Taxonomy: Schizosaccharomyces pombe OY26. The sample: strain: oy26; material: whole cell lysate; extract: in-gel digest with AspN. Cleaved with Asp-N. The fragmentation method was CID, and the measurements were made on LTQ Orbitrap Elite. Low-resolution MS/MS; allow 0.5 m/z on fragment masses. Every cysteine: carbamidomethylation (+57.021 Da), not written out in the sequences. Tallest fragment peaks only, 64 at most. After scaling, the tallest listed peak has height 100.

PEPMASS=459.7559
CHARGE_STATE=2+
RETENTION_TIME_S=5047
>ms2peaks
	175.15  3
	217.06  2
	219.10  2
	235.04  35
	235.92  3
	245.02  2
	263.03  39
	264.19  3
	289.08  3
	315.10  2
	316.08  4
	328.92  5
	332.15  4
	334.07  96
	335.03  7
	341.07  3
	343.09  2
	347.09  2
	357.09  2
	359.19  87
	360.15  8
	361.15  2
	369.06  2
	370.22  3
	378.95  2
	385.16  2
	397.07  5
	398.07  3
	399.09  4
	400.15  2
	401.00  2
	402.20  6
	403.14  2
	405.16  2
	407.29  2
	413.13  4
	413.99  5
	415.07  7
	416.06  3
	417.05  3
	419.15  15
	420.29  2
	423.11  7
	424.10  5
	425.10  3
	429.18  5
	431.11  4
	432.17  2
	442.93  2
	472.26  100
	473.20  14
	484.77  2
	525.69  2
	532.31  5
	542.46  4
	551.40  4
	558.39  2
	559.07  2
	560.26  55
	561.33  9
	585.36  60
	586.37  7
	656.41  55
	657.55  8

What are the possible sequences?
- DFALIPSR (99%)

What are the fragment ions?
175.15 → y1 +R
359.19 → y3 +PS
472.26 → y4 +I
585.36 → y5 +L
656.41 → y6 +A
263.03 → b2 +DF
334.07 → b3 +A
560.26 → b5 +LI
316.08 → b3-18
429.18 → b4-18
235.04 → a2
419.15 → a4
360.15 → y3 M+1
473.20 → y4 M+1
561.33 → b5 M+1
586.37 → y5 M+1
657.55 → y6 M+1

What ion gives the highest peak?
mz=472.26; ion=y4; description=the last 4 residues (IPSR), charge 1+

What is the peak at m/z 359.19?
m/z: 359.19 | Ion: y3 | Description: the last 3 residues (PSR), charge 1+

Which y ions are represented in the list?
y1, y3, y4, y5 and y6.